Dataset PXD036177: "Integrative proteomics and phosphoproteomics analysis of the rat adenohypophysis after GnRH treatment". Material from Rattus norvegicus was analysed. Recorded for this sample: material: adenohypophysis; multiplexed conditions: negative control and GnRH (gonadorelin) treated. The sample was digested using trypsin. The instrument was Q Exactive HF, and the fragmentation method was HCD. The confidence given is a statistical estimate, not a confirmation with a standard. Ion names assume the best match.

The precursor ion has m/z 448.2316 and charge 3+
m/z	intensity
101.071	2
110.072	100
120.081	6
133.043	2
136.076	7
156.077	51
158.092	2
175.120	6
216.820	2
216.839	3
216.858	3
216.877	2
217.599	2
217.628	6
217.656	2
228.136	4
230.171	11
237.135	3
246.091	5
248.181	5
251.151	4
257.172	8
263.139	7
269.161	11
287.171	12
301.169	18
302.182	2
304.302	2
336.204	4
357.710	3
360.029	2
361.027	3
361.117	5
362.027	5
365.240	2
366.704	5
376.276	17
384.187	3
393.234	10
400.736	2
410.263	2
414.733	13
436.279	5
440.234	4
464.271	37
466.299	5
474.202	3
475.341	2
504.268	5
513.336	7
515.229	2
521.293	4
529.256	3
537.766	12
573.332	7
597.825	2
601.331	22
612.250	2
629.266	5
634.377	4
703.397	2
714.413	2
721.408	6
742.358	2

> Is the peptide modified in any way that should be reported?
Yes, it has a TMT 6/10/11-plex tag on the N-terminus.

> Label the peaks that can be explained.
y_1: 156.077
y_2: 269.161
y_3: 384.187
y_4: 515.229
y_5: 629.266
y_6: 742.358
b_1: 393.234
b_2: 464.271
b_3: 601.331
b_3²⁺: 301.169
b_4: 714.413
b_4²⁺: 357.710
b_5²⁺: 414.733
b_7²⁺: 537.766
y_2-H2O: 251.151
y_5-NH3: 612.250
b_7-NH3²⁺: 529.256
a_1: 365.240
a_2: 436.279
a_3: 573.332
LN internal: 228.136
NM internal: 246.091
NMD internal: 361.117
LNMD internal: 474.202
H immonium: 110.072
Y immonium: 136.076
intact tag: 230.171

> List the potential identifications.
[+229.1629]-YAHLNMDLH, probability 99%

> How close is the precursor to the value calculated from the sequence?
Against the calculated m/z of 448.2307, the error is +2.0 ppm.